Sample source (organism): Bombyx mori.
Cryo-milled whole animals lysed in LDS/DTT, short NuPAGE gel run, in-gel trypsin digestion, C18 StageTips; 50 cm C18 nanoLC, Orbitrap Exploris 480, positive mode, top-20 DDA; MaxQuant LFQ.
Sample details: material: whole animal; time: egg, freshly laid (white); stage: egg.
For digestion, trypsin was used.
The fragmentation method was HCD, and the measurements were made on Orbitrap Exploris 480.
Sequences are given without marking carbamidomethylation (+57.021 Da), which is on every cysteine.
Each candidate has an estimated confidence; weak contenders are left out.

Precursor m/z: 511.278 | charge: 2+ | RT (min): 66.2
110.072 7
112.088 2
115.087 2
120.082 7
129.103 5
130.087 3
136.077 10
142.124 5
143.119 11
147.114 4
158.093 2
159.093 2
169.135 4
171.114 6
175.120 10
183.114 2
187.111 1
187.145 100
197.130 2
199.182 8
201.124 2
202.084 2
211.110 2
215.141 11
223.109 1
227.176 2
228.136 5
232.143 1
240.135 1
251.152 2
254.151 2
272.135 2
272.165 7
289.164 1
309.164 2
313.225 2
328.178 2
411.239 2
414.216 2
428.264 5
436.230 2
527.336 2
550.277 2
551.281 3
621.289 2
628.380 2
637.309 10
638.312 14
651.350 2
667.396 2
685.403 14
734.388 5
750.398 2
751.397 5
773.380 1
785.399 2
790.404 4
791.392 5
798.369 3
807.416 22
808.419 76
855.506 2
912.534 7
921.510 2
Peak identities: y1 +R 175.120, y2 +N 289.164, y3 +F 436.230, y4 +N 550.277, y5 +S 637.309, y6 +L 750.398, y7 +G 807.416, b2 +TI 215.141, b3 +G 272.165, y1-NH3 158.093, y2-NH3 272.135, b2-H2O 197.130, b3-H2O 254.151, a2 187.145, IG-CO internal 143.119, IG internal 171.114, LS-H2O internal 183.114, LS internal 201.124, SN internal 202.084, immonium R-NH3 112.088, immonium F 120.082
Best candidate: TIGLSNFNR
Match probability: 99%
Mods: none
Chemical formula: C44H72N14O14
Explained intensity: 47%
Bond coverage: 7 of 8
Observed mass: 1020.541 Da